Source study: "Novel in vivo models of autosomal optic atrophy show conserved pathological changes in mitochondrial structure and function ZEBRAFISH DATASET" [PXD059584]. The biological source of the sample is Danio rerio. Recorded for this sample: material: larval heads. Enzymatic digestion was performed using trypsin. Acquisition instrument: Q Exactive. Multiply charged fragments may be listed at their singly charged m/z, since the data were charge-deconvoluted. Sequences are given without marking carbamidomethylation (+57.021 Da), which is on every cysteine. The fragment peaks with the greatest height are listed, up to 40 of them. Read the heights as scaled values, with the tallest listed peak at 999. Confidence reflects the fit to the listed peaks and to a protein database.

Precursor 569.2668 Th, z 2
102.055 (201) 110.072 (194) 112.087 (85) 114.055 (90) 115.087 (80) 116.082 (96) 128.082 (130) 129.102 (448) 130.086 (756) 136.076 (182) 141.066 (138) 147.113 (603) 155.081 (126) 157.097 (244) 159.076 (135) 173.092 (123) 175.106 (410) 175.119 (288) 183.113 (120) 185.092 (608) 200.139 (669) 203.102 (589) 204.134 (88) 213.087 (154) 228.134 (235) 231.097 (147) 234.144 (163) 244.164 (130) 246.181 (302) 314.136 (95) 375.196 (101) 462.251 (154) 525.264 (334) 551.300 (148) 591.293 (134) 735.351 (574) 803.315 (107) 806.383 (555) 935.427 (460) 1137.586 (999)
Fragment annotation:
147.11,y1
246.18,y2
462.25,y4
591.29,y5
735.35,y7
806.38,y8
935.43,y9
203.10,b2
129.10,y1-H2O
130.09,y1-NH3
185.09,b2-H2O
314.14,b3-H2O
175.11,a2
213.09,int(TE-H2O)
231.10,int(TE)
102.06,immonium E
Likeliest peptide: TTEAGSETDVK
Confidence: very high
Calculated monoisotopic mass: 1136.5197 Da; Mass error: -0.6 ppm; Bond coverage: 7 of 10; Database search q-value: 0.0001; Neutral mass: 1136.519 Da; Residues whose order the peaks leave open: G5-S6, T8-D9